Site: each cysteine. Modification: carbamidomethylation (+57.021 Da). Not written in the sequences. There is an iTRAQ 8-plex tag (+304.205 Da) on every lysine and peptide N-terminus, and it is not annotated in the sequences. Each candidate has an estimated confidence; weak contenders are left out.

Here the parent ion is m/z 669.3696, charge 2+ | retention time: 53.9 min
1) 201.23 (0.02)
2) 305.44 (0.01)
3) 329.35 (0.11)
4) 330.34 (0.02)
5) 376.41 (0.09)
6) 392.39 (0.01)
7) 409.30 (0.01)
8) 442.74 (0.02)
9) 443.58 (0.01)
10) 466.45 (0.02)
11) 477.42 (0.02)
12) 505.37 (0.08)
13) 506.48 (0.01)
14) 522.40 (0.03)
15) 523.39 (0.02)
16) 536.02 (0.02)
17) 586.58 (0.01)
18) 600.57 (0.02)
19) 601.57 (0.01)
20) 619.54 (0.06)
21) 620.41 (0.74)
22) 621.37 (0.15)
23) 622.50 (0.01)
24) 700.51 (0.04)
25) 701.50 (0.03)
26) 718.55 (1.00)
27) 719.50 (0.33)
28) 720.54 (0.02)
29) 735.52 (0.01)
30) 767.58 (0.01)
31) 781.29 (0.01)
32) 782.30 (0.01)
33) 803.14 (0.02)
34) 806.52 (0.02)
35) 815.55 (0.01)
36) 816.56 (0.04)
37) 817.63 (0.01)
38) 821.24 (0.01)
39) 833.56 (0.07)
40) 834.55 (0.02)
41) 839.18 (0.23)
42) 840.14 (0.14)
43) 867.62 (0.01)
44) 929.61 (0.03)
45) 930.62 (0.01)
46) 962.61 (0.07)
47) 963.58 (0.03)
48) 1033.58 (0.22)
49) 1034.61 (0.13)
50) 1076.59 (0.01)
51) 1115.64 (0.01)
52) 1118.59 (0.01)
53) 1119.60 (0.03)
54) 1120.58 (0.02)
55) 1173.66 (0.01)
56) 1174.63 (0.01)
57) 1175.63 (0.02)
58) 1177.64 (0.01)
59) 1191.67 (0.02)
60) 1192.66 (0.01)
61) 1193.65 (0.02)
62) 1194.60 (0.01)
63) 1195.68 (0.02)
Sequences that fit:
#1 AEDPVLFSR, 0.99
Mods: only the fixed ones | Chemical formula: C53[13C]7H96N15[15N]O18 | Precursor mass error: -3.5 ppm | Intensity explained: 58% | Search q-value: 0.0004 | Protein: Receptor-type tyrosine-protein phosphatase-like N (Ptprn, Q63259) | Location: 241-249 | Neutral mass: 1336.725 Da | Order not fixed by the main ion series: P4-V5, F7-R9
Identified fragments:
* 376.41 = b1
* 522.40 = y4
* 620.41 = b3
* 700.51 = y6-H2O
* 718.55 = y6
* 719.50 = y6 13C
* 833.56 = y7
* 834.55 = y7 13C
* 929.61 = b6
* 930.62 = b6 13C
* 962.61 = y8
* 963.58 = y8 13C

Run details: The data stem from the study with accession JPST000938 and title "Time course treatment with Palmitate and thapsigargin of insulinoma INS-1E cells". The origin of the sample is Rattus rattus. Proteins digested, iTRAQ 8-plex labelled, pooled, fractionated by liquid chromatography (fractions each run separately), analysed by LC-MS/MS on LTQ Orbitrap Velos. The sample: material: INS-1E insulinoma cells; strain: INS-1E. Digest: trypsin. Spectra were acquired by CID fragmentation; the instrument was LTQ Orbitrap Velos. The fragment scans are low resolution (about ±0.5 m/z).